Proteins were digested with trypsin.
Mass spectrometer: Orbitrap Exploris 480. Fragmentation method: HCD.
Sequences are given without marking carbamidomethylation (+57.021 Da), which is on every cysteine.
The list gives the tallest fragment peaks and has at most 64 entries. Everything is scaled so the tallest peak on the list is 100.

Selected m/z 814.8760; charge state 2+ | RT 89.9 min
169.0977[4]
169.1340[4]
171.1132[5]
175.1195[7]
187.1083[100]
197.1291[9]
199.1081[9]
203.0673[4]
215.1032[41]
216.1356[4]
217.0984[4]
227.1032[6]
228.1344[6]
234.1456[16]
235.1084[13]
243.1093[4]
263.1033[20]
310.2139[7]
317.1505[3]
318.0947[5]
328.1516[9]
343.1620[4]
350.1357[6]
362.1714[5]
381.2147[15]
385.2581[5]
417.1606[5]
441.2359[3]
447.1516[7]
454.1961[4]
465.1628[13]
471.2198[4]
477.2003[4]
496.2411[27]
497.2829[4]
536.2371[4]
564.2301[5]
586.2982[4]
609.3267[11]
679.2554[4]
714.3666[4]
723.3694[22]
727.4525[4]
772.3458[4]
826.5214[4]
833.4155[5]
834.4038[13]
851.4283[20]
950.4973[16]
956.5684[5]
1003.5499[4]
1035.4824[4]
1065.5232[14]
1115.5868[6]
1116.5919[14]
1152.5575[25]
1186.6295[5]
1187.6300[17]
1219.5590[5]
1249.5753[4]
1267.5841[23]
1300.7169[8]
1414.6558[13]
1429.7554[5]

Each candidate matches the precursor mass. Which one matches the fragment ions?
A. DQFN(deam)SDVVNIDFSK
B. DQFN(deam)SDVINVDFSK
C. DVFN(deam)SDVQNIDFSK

It is C, DVFN(deam)SDVQNIDFSK. Matching the b and y ions to the spectrum gives 5 for A, 3 for B and 16 for C.

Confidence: firm, 99%
Ion assignments: 187.1083: a2, 203.0673: internal-N(deam)S, 215.1032: b2, 216.1356: y2-H2O, 217.0984: internal-FS-H2O, 228.1344: internal-VQ, 234.1456: y2, 235.1084: internal-FS, 243.1093: internal-QN, 263.1033: internal-FN(deam), 318.0947: internal-N(deam)SD, 343.1620: internal-DVQ, 350.1357: internal-FN(deam)S, 362.1714: b3, 381.2147: y3, 417.1606: internal-N(deam)SDV, 465.1628: internal-FN(deam)SD, 471.2198: internal-QNID, 477.2003: b4, 496.2411: y4, 536.2371: a5, 564.2301: b5, 609.3267: y5, 679.2554: b6, 723.3694: y6, 833.4155: y7-H2O, 834.4038: y7-NH3, 851.4283: y7, 950.4973: y8, 1065.5232: y9, 1152.5575: y10, 1249.5753: y11-H2O, 1267.5841: y11, 1414.6558: y12